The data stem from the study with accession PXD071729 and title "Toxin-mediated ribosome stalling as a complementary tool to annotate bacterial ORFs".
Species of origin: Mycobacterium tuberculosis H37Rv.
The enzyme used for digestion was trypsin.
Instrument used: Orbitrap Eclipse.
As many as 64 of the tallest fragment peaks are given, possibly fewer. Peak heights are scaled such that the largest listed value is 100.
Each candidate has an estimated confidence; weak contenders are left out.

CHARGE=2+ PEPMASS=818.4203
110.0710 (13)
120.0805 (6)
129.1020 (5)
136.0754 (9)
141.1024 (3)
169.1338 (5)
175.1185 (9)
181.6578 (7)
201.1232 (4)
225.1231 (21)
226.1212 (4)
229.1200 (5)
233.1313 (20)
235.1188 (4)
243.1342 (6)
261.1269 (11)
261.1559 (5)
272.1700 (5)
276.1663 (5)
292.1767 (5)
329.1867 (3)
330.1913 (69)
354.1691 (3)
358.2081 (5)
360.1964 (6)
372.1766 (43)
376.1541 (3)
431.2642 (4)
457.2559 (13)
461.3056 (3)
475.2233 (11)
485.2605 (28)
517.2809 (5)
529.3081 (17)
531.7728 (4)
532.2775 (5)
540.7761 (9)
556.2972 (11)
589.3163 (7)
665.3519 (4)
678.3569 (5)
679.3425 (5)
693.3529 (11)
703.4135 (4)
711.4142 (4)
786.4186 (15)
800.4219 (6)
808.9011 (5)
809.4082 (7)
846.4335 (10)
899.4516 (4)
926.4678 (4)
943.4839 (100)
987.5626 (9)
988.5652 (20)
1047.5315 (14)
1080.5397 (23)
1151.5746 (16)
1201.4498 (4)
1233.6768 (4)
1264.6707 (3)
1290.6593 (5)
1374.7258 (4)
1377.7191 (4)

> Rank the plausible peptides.
[Acetyl]-TVELAHPSTEPLGSR, probability 99%

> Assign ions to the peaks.
175.1185 (y1 +R), 529.3081 (y5), 846.4335 (y8 +STE), 943.4839 (y9 +P), 1080.5397 (y10 +H), 540.7761 (y10 2+), 1151.5746 (y11 +A), 1264.6707 (y12 +L), 243.1342 (b2 +[Acetyl]-TV), 372.1766 (b3 +E), 485.2605 (b4 +L), 556.2972 (b5 +A), 693.3529 (b6 +H), 926.4678 (y9-NH3), 531.7728 (y10-H2O 2+), 225.1231 (b2-H2O), 354.1691 (b3-H2O), 809.4082 (precursor-H2O 2+), 201.1232 (int VE-CO), 229.1200 (int VE), 235.1188 (int HP), 110.0710 (imm(H)), 532.2775 (y10-H2O 2+ M+1)